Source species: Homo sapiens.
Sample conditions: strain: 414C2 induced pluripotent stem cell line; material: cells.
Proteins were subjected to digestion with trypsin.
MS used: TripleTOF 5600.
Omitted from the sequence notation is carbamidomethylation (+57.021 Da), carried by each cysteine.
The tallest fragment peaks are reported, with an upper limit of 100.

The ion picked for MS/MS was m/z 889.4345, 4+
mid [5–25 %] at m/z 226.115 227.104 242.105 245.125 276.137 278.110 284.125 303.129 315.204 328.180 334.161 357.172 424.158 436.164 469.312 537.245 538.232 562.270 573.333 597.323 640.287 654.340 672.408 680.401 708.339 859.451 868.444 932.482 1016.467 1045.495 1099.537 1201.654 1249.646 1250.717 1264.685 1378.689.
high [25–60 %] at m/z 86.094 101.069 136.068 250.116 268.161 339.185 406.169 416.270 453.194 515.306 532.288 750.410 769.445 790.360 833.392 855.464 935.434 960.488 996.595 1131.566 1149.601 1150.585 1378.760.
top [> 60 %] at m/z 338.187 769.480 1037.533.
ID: ASTVMYHPEGESSTTPFFSTNSSLNLPVLEVGR - weak, 60%; else something else - weak, 40%
Observed mass: 3553.709 Da
Identified fragments: 573.333 [y5]; 672.408 [y6 +V]; 769.445 [y7 +P]; 996.595 [y9 +NL]; 790.360 [b7]; 1016.467 [b9 +PE]; 537.245 [b10^2 +G]; 86.094 [imm. L/I]